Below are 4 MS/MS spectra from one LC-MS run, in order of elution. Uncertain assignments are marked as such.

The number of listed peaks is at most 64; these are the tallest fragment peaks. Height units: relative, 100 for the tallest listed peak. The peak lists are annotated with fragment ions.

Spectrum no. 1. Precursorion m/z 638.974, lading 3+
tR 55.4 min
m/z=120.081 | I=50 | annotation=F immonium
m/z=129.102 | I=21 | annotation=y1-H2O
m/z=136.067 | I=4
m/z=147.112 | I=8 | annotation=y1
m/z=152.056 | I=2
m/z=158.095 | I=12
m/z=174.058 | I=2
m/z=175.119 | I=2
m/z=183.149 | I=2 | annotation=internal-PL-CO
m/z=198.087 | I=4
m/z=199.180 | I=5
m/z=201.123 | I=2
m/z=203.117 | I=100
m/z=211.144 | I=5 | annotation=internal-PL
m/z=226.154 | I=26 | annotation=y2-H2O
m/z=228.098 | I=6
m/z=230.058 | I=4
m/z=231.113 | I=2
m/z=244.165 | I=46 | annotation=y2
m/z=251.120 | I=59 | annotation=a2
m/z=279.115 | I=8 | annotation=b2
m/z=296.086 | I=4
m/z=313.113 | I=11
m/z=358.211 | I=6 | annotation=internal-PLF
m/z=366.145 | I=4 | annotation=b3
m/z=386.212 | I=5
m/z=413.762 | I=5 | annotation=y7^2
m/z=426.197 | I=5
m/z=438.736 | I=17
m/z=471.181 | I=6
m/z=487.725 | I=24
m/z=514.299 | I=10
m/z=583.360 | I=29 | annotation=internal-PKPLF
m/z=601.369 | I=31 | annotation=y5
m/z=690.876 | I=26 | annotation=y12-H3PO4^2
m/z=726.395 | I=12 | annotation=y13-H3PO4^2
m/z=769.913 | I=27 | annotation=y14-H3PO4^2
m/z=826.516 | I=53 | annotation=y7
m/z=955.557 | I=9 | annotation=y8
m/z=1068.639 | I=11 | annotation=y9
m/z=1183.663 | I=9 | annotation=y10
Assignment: FMSAS(ph)QDLEPKPLFPK
Assignment confidence: 99%
Matched intensity: 66%; Protein's organism: Homo sapiens; Stretches of unproven order: F1-M2, A4-Q6, P10-K11, P12-F14

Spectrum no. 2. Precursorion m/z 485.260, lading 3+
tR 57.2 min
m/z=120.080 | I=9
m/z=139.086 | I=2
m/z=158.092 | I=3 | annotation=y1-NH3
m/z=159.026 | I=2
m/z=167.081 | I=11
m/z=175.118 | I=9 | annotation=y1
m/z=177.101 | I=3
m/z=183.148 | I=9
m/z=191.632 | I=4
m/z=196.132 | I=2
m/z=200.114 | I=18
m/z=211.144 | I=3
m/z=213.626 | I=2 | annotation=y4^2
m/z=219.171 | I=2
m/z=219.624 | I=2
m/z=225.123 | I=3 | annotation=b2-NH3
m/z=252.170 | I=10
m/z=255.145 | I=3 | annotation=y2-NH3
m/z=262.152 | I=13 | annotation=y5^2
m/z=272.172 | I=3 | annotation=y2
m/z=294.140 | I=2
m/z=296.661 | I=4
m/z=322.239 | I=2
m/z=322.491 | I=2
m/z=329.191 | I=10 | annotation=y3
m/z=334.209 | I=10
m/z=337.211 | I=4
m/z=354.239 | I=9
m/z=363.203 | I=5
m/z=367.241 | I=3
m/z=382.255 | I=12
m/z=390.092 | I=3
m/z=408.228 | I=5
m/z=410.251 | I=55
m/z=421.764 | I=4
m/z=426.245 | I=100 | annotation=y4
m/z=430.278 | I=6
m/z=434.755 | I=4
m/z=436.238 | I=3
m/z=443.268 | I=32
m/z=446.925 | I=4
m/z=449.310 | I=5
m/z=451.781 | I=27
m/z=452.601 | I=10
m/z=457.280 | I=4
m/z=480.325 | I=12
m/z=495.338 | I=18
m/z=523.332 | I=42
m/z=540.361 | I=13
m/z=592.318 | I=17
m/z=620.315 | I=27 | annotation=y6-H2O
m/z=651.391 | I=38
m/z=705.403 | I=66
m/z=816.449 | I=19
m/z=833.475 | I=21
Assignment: LQEALYPDPPGPR picked at isotope +1
Assignment confidence: 40%
Not ruled out: none of these 60%

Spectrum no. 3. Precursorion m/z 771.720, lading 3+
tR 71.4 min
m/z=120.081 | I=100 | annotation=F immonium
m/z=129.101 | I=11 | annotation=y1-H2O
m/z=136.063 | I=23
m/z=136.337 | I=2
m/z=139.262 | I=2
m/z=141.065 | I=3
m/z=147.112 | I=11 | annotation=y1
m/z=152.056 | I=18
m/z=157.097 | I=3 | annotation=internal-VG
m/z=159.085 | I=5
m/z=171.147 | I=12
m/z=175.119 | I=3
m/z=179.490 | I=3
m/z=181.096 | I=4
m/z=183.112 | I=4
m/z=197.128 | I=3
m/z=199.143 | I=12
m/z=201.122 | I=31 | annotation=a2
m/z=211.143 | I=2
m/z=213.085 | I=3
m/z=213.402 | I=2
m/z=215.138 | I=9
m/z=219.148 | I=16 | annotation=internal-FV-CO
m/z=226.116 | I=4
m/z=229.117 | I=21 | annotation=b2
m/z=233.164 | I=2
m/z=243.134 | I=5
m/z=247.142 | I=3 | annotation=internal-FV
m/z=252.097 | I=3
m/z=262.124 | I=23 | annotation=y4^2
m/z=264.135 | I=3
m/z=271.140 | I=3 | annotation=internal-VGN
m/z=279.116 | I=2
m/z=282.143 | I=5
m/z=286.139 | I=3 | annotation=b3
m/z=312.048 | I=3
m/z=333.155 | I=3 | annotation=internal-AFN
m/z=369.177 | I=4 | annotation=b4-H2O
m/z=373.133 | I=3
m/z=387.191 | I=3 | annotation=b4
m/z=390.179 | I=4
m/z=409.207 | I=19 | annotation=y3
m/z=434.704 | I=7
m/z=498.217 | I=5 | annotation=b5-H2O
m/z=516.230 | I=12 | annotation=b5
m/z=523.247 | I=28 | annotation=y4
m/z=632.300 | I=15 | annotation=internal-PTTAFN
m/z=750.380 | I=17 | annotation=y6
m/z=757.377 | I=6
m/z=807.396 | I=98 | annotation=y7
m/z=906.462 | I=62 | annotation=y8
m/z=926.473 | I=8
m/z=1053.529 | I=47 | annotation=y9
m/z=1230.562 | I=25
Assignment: VEGTEPTTAFNLFVGNLNFN(deam)K
Assignment confidence: 95%
Matched intensity: 74%; Protein's organism: Homo sapiens; Stretches of unproven order: V1-E2, P6-L12, N16-L17, F19-N20

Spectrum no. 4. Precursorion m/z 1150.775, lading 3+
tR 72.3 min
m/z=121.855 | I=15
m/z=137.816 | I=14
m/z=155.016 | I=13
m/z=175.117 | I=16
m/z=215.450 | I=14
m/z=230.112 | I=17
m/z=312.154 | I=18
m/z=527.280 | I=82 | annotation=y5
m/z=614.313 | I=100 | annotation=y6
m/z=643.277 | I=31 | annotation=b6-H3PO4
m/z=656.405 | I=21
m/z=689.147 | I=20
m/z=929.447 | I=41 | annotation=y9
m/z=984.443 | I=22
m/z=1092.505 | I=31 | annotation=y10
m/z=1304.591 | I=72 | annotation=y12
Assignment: ALS(ph)EEMADTLEEGSAS(ph)PTS(ph)PDYSLDSPGPEK
Assignment confidence: 25%
Not ruled out: ALSEEMADTLEEGS(ph)AS(ph)PTS(ph)PDYSLDSPGPEK 10%; none of these 65%
Too few site-determining ions to place the modification firmly.

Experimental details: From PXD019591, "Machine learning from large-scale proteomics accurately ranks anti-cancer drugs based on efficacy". Sample: Homo sapiens. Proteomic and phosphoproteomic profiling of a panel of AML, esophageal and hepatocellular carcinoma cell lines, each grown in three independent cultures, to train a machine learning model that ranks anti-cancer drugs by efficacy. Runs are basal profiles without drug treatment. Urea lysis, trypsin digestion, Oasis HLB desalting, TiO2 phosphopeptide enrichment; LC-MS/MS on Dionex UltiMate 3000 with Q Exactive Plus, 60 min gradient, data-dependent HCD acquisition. Experimental condition: material: cancer cell line. The peptides come from proteins digested with trypsin. For these measurements the instrument was Q Exactive Plus.